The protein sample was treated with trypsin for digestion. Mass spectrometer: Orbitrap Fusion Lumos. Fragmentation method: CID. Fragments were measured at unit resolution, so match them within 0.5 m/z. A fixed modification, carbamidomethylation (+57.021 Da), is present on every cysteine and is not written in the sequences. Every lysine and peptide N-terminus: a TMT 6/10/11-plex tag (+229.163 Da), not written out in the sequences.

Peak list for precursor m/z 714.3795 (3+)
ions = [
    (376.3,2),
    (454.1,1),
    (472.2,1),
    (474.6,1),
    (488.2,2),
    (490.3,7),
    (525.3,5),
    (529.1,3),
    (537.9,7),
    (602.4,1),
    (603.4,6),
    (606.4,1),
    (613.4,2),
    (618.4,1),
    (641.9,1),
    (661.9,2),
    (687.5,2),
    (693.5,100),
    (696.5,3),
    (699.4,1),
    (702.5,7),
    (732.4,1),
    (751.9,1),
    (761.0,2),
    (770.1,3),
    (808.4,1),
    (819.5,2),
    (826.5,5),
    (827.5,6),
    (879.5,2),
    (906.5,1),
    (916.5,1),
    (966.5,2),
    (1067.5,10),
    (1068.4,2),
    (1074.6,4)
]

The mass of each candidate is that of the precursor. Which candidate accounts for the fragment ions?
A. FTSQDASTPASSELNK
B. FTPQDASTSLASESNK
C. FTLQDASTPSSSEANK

A fits best. Matched ions (b and y): 14 for A, 3 for B and 3 for C.

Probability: 0.99
Fragment assignments:
b4	693.5
b8	1067.5
y8(2+)	537.9
y2	490.3
y3	603.4
b14(2+)	826.5
b8-H2O(2+)	525.3
y8	1074.6
b13(2+)	770.1
b12-H2O(2+)	696.5
b8 13C	1068.4
b7	966.5
y1	376.3
b11(2+)	661.9